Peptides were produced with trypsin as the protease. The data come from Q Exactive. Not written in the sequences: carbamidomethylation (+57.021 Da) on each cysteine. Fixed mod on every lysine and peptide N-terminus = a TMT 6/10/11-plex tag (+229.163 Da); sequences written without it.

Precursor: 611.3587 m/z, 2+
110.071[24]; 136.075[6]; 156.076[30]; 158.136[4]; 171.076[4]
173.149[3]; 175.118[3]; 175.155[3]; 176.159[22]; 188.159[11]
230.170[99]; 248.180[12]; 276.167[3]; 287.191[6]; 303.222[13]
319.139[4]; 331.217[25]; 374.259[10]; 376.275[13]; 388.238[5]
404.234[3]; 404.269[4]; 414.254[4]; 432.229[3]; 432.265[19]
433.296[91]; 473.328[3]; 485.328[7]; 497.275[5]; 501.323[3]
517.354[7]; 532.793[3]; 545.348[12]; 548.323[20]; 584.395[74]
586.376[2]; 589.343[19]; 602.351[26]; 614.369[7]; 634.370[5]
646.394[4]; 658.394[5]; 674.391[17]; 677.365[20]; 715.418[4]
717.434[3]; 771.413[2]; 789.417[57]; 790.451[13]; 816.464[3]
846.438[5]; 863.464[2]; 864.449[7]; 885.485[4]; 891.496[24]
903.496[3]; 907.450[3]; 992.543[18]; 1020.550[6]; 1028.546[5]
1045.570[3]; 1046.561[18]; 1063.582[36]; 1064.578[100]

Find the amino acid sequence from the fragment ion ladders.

Converting the precursor at m/z 611.3587 (2+) to neutral mass gives 1220.703 Da.

y series, read from the C-terminus, beginning at water plus a proton (19.018):
y1 376.275: +357.257 = K(+229.16)
y2 433.296: +57.021 = G
y3 548.323: +115.027 = D
y4 677.365: +129.042 = E
y5 790.451: +113.086 = L/I
y6 891.496: +101.045 = T
MH+ minus the last y ion: 330.21 = T with the terminal +229.16

b ions read from the N-terminal end; the starting point is a proton (1.007):
b1 331.217: +330.210 = T with the terminal +229.16
b2 432.265: +101.048 = T
b3 545.348: +113.083 = L/I
b4 674.391: +129.043 = E
b5 789.417: +115.026 = D
b6 846.438: +57.021 = G
(MH+ - H2O) less the final b ion: 357.26 = K(+229.16)

The matching sequence is TTLEDGK, which has a calculated mass of 1220.702 Da. The masses do not tell L from I, so that choice is not read from the ladders.

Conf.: high, 99%
What each peak is:
cleaved tag: 230.17
a1: 303.22
b1: 331.22
y1: 376.28
a2: 404.27
b2-H2O: 414.25
b2: 432.27
y2: 433.30
a3: 517.35
b3: 545.35
y3: 548.32
prec-H2O++: 602.35
a4: 646.39
b4: 674.39
y4: 677.37
b5-H2O: 771.41
b5: 789.42
y5: 790.45
b6: 846.44
y6: 891.50